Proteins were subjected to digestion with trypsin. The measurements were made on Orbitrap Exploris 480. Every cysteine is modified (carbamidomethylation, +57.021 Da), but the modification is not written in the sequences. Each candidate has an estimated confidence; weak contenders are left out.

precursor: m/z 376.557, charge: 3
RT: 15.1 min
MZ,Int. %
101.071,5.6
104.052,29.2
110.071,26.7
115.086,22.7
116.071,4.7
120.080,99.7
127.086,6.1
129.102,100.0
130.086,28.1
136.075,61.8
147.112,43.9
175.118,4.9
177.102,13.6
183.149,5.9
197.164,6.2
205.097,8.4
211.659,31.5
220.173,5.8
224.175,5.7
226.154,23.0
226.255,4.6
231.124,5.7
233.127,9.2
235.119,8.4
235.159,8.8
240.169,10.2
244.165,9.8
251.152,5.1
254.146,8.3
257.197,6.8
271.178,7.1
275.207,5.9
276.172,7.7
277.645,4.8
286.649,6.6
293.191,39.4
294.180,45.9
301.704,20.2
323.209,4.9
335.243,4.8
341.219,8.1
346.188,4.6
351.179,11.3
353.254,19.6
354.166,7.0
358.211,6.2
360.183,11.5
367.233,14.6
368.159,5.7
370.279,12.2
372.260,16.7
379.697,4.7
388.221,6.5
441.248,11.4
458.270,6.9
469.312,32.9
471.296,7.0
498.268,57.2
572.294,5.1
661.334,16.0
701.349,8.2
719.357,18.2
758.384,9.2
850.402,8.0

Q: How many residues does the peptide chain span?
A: 9 residues in total.

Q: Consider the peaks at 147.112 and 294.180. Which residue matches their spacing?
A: Gap 147.068: phenylalanine (F), residue mass 147.068.

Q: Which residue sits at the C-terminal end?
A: Lysine, symbol K.

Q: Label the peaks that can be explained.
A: y(1) +K 147.11; y(2) +F 294.18; y(3) +F 441.25; y(4) +G 498.27; y(5) +Y 661.33; y(6) +P 758.38; y(6) 2+ 379.70; b(2) +KK 257.20; b(2) 2+ 129.10; b(3) +I 370.28; y(1)-NH3 130.09; y(2)-H2O 276.17; b(2)-NH3 240.17; b(3)-NH3 353.25; int GF-CO 177.10; int GF 205.10; int YGF 368.16; immonium F 120.08; immonium Y 136.08

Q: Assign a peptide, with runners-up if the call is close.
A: KKIPYGFFK, 90%

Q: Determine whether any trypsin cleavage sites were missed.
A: 2, C-terminal to K1 and K2.

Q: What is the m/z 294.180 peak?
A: m/z 294.180 corresponds to y(2), i.e. the last 2 residues (FK), charge 1+.